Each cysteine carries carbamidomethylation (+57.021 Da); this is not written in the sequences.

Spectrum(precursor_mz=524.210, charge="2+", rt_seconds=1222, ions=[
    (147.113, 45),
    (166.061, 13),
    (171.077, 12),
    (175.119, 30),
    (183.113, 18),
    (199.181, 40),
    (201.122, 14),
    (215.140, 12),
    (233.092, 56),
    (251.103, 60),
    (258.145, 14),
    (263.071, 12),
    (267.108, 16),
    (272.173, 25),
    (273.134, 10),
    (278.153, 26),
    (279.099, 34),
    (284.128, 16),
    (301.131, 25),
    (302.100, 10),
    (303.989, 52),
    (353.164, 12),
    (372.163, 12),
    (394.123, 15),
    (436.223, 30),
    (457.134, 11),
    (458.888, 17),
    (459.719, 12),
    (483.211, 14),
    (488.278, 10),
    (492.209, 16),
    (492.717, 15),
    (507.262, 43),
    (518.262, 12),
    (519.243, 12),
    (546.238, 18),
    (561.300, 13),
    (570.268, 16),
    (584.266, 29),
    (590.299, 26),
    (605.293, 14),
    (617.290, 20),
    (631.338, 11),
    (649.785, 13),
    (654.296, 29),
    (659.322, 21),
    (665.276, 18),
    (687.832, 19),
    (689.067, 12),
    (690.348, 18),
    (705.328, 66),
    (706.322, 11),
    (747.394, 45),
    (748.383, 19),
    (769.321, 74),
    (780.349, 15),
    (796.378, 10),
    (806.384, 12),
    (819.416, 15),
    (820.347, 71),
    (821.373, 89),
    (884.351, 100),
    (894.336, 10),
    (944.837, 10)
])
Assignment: YDDM(ox)ASAMK
Match probability: 99%
Modifications: oxidation on M4 | Elemental formula: C42H66N10O17S2 | Matched intensity: 40% | Cleavages seen: 7 of 8 | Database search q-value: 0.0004 | Source protein: 14-3-3 protein eta (YWHAH, P68509) | Species: Bos taurus | Measured neutral mass: 1046.405 Da
Fragment matches: 147.113 y1, 251.103 a2, 278.153 y2, 279.099 b2, 394.123 b3, 436.223 y4, 492.209 precursor-CH4SO++, 507.262 y5, 590.299 y6-CH4SO, 654.296 y6, 705.328 y7-CH4SO, 769.321 y7, 820.347 y8-CH4SO, 884.351 y8

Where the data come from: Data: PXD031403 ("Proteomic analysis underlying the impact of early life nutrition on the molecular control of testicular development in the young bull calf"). The biological source of the sample is Bos taurus. Recorded for this sample: material: testes parenchyma. For digestion, trypsin was used. These are HCD spectra acquired on Q Exactive.